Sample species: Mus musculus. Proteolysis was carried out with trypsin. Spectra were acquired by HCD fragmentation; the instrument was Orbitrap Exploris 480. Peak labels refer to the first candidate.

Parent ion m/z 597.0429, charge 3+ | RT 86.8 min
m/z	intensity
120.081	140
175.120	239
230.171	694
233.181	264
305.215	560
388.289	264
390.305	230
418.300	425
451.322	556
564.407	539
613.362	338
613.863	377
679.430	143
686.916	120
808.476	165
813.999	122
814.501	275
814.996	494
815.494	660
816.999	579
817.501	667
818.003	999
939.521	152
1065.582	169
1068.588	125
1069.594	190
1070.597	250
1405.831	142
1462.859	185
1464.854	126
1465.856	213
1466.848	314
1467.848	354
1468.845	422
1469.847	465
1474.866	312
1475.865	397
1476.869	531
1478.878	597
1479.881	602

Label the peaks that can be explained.
| m/z | ion |
|---|---|
| 305.22 | whole tag |
| 451.32 | y1 |
| 564.41 | y2 |
| 418.30 | b1 |
| 613.86 | b5 2+ M+1 |
| 613.36 | b5 2+ |
| 390.31 | a1 |
| 808.48 | y4 |
| 939.52 | y5 |
| 679.43 | y3 |

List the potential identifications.
1. [TMTpro]-LK[TMTpro]MEDIK[TMTpro]	99%

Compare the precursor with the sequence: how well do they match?
Against the calculated m/z of 597.0406, the error is +3.8 ppm.

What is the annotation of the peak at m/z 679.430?
The ion at m/z 679.430 is y3, corresponding to the last 3 residues (DIK), charge 1+.